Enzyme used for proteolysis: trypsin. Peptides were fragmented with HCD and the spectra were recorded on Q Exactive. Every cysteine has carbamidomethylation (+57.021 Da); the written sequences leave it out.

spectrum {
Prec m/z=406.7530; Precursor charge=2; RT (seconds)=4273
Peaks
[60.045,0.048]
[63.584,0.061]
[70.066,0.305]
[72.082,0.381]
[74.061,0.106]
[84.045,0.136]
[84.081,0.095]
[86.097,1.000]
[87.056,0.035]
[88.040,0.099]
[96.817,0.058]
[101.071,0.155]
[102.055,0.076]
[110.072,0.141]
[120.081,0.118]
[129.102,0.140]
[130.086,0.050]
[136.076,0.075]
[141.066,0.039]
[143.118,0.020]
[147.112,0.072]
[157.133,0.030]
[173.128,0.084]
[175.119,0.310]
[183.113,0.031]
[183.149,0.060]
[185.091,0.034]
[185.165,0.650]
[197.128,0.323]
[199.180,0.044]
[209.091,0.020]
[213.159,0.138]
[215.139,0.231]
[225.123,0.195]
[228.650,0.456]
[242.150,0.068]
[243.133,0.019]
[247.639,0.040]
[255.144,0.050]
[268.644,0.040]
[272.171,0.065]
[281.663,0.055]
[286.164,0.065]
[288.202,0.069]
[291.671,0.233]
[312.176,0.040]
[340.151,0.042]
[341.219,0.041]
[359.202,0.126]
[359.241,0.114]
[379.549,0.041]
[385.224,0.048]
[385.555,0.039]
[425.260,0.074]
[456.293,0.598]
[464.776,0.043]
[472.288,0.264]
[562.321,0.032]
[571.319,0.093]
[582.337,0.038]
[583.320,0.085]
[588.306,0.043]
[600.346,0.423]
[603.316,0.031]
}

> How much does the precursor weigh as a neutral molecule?
811.491 Da, the result of (m/z minus 1.00728) times 2.

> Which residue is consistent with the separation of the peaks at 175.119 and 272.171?
A difference of 97.052 is observed; it matches proline (P), residue mass 97.053.

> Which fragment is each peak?
y1 +R at 175.119 | y2 +P at 272.171 | y3 +S at 359.202 | y4 +I at 472.288 | y5 +Q at 600.346 | b2 +VI at 213.159 | b3 +Q at 341.219 | y2-NH3 at 255.144 | y5-H2O at 582.337 | y5-NH3 at 583.320 | y5-H2O++ at 291.671 | a2 at 185.165 | internal SP at 185.091 | internal IQ at 242.150 | imm S at 60.045 | imm P at 70.066 | imm V at 72.082 | imm Q-NH3 at 84.045 | imm L/I at 86.097 | imm Q at 101.071

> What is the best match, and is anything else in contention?
1. VIQISPR 98%

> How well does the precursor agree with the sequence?
With a calculated m/z of 406.7531, the error comes to -0.2 ppm.

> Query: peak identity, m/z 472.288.
The peak at m/z 472.288 belongs to y4, i.e. the last 4 residues (ISPR), charge 1+.

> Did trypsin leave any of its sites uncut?
Missed sites: 0.